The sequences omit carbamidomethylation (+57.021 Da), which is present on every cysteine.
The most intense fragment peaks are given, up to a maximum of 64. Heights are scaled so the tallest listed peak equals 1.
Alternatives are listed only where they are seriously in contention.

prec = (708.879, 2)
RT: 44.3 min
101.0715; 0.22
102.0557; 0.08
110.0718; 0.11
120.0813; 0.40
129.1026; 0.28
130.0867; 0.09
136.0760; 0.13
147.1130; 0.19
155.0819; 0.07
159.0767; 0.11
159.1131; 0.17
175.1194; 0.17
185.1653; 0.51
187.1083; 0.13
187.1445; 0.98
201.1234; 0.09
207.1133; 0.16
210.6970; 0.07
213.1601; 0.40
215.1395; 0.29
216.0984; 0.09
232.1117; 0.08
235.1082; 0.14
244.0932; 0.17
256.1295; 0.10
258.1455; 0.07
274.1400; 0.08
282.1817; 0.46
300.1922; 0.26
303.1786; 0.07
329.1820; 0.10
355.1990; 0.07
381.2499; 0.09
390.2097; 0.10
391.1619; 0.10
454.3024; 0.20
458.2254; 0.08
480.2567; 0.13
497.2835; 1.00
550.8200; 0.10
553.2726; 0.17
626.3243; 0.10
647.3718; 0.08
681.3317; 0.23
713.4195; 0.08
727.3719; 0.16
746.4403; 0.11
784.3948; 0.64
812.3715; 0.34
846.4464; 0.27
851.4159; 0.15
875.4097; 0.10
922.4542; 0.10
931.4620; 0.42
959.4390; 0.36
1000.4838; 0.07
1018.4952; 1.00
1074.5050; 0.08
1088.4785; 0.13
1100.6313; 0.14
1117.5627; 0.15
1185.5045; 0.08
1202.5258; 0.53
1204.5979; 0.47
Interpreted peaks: 175.1194 [y1], 303.1786 [y2], 497.2835 [y4], 626.3243 [y5], 727.3719 [y6], 784.3948 [y7], 931.4620 [y8], 1018.4952 [y9], 1117.5627 [y10], 1204.5979 [y11], 213.1601 [b2], 300.1922 [b3], 480.2567 [y4-NH3], 1000.4838 [y9-H2O], 282.1817 [b3-H2O], 381.2499 [b4-H2O], 185.1653 [a2], 159.0767 [internal GT], 159.1131 [internal SV-CO], 187.1083 [internal SV], 201.1234 [internal LS], 207.1133 [internal SF-CO], 235.1082 [internal SF], 256.1295 [internal SVS-H2O], 274.1400 [internal SVS], 101.0715 [Q immonium], 102.0557 [E immonium], 120.0813 [F immonium]
Best hit: VLSVSFGTEPPQR, secure, 99%
Molecular formula: C63H101N17O20
Theoretical neutral mass: 1415.7409 Da
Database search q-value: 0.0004
Source protein: Uncharacterized protein LOC116295207 (LOC116295207, A0A6P8HR31)
Location: 110-122
Observed mass: 1415.743 Da
Stretches of unproven order: V1-L2

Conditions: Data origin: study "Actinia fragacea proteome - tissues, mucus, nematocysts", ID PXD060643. Source species: Actinia fragacea. Sample details: extract: SDT buffer protein extract, trypsin digest. Protease: trypsin. The fragmentation method was HCD, and the measurements were made on Q Exactive HF.